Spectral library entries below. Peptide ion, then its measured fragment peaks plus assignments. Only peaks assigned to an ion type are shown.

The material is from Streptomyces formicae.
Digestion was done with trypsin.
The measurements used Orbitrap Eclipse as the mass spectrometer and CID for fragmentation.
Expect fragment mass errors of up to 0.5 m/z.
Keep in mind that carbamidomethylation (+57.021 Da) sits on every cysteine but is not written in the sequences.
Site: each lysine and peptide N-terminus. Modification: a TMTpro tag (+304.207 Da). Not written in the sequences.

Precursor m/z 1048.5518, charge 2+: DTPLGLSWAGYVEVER
420.3,999 b1 / 521.3,612 b2 / 631.4,213 y5 / 731.4,352 b4 / 788.4,278 b5 / 794.4,479 y6 / 851.4,517 y7 / 852.3,248 y7+i / 901.6,486 b6 / 922.4,261 y8
988.6,356 b7 / 989.6,216 b7+i / 1108.6,406 y9 / 1156.6,241 b8-H2O / 1195.6,497 y10 / 1245.6,237 b9 / 1365.6,463 y12 / 1575.8,379 y14 / 1676.8,473 y15 / 1792.9,292 b14
Probability correct: 99%

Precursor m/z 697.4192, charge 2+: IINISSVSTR
390.3,201 a1 / 418.2,530 b1 / 445.2,82 y4-NH3 / 636.3,243 y6 / 645.4,314 b3 / 688.4,999 precursor-H2O²⁺ / 749.4,106 y7 / 758.4,182 b4 / 846.4,160 y8-NH3 / 863.5,413 y8
914.6,98 b6-H2O / 976.6,999 y9 / 977.5,144 y9+i / 1013.5,108 b7-H2O / 1031.6,200 b7 / 1118.6,123 b8
Probability correct: 99%